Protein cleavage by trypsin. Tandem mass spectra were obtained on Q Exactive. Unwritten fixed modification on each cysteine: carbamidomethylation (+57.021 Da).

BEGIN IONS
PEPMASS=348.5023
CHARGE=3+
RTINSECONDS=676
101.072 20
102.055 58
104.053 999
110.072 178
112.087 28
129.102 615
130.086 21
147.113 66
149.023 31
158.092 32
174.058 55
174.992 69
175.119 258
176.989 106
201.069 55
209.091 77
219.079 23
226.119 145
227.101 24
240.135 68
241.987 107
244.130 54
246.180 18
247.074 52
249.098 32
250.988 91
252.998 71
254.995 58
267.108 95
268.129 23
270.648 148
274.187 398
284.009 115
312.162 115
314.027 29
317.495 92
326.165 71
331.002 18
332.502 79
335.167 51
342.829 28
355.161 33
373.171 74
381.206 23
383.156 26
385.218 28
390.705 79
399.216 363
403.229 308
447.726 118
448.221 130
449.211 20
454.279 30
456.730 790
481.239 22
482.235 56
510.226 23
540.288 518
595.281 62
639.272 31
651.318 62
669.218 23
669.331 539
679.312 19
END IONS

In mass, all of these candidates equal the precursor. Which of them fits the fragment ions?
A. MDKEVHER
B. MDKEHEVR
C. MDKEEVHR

The answer is B, MDKEHEVR.

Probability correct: 99%
Ions assigned:
* 102.055 = imm(E)
* 104.053 = imm(M)
* 110.072 = imm(H)
* 112.087 = imm(R-NH3)
* 158.092 = y1-NH3
* 175.119 = y1
* 219.079 = a2
* 244.130 = internal-DK
* 247.074 = b2
* 249.098 = internal-EH-H2O
* 267.108 = internal-EH
* 270.648 = y4++
* 274.187 = y2
* 326.165 = y5-H2O++
* 335.167 = y5++
* 342.829 = precursor-NH3+++
* 355.161 = internal-DKE-H2O
* 373.171 = internal-DKE
* 385.218 = y3-H2O
* 390.705 = y6-NH3++
* 399.216 = y6++
* 403.229 = y3
* 447.726 = y7-H2O++
* 448.221 = y7-NH3++
* 456.730 = y7++
* 510.226 = internal-DKEH
* 540.288 = y4
* 651.318 = y5-H2O
* 669.331 = y5